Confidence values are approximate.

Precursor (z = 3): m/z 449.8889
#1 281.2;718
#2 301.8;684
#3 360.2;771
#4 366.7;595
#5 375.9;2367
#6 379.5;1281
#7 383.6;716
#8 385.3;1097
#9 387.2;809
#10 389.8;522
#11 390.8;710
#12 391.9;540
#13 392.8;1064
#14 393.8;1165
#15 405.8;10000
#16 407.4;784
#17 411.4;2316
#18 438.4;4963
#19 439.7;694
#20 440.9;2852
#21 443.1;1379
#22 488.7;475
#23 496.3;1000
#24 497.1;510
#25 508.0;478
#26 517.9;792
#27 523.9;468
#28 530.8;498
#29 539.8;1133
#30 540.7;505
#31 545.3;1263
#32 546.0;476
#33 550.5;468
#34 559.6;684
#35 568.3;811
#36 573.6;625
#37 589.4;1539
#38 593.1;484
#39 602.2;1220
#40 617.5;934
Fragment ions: y8++ 488.7, y9++ +L 545.3, y11++ +GS 617.5, y9-H3PO4++ 496.3, y11-H3PO4++ 568.3, b9-H3PO4++ 405.8, y7-H3PO4++ or y6++ 375.9
Candidates:
1. NGSLKPGSS[+79.9663]HRK | 0.55
2. NGSLKPGS[+79.9663]SHRK | 0.45
The site of the modification is ambiguous.
Source protein: Tyrosine-protein kinase BTK (Btk, P35991); Species: Mus musculus; Precursor neutral mass: 1346.645 Da

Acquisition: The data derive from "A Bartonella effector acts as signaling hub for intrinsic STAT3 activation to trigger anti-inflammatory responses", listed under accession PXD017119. Taxon: Mus musculus. The sample: strain: JAWS II; extract: TiO2 phosphopeptide enrichment. Spectrometer: LTQ Orbitrap Elite. Fragment masses are of low resolution, good to about 0.5 m/z.